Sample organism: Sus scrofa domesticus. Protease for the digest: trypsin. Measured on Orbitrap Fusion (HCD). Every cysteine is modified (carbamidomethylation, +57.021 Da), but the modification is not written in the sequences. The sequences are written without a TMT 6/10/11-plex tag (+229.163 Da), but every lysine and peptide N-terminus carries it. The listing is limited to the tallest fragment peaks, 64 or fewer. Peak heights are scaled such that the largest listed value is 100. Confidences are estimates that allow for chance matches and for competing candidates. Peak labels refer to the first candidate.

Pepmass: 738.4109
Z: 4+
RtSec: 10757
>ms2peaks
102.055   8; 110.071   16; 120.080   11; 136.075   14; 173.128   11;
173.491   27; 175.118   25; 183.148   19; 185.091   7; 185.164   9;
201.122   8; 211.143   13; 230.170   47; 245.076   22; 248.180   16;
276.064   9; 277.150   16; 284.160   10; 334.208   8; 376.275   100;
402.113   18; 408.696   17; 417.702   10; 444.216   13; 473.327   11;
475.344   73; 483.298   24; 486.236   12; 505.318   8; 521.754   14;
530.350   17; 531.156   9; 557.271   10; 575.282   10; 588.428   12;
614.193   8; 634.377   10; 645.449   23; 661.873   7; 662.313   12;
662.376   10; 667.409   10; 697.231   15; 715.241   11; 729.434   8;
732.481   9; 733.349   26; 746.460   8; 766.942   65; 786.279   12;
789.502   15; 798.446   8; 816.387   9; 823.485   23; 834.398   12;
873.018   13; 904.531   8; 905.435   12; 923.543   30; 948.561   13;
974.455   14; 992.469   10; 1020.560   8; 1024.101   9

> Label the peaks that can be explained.
mz,ion
102.055,Imm-E
175.118,y1
230.170,tag ion
483.298,y8++
557.271,b3-H2O
575.282,b3
661.873,y11++
662.313,b4
662.376,y11++ isotope
733.349,b5
766.942,y13++
816.387,b6-H2O
823.485,y14++
834.398,b6
873.018,y15++
905.435,b7
923.543,y16++
948.561,y8-NH3
974.455,b8-H2O
992.469,b8

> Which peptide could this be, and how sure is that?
{"GQCSATASLTVLPLVEEPPREVVLR": "very strong, 99%"}